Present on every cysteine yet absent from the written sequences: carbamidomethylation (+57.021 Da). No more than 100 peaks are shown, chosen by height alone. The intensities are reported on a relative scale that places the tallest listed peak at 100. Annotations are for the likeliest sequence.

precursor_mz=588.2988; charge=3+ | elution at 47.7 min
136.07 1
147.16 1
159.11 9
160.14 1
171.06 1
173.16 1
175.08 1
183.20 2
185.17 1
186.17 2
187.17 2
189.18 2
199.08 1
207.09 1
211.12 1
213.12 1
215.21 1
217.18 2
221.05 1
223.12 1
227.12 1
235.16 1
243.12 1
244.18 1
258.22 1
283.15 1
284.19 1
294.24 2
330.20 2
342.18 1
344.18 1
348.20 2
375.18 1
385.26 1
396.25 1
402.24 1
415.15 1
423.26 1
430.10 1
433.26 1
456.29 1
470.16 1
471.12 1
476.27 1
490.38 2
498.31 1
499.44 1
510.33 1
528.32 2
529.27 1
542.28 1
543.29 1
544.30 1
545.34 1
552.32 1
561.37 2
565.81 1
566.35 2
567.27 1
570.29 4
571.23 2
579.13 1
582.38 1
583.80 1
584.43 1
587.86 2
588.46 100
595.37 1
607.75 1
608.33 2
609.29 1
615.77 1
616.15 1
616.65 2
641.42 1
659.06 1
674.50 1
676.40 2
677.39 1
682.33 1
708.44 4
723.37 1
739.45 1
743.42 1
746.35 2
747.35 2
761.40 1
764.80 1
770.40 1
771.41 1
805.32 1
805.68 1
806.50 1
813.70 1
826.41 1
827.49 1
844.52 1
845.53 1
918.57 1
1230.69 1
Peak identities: y1 175.08, a2 207.09, b2 235.16, b3-H2O 330.20, b3 348.20, y3 375.18, y4 490.38, b10²⁺ 545.34, y5 561.37, y11²⁺ 615.77, y6 674.50, y13²⁺ 708.44, y7 761.40, y11 1230.69
Ranked matches:
1. M[+15.9949]SLGKPPQM[+15.9949]SLADSLR (confident)
PTMs: oxidation on M1 and oxidation on M9 | Elemental formula: C73H127N21O25S2 | Calculated mass: 1761.8753 Da | Precursor mass error: -0.4 ppm | Backbone bonds with an ion: 9 of 15 | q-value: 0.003 | Order taken from the database: M1-S2, G4-K5, P6-M9, S14-L15

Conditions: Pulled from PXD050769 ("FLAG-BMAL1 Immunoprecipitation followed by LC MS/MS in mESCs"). Species sampled: Mus musculus. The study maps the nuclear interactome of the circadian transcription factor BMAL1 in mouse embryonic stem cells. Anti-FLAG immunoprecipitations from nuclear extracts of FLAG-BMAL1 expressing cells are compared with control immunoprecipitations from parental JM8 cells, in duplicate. Sample conditions: strain: embryonic stem cells; material: nuclear extract; genotype: FLAG-BMAL1 expressing; treatment: anti-FLAG immunoprecipitation; extract: anti-FLAG pull-down, on-bead tryptic digest. Proteins were cut into peptides with trypsin. Spectra were acquired by HCD fragmentation; the instrument was LTQ Orbitrap. MS2 resolution: low (0.5 m/z tolerance).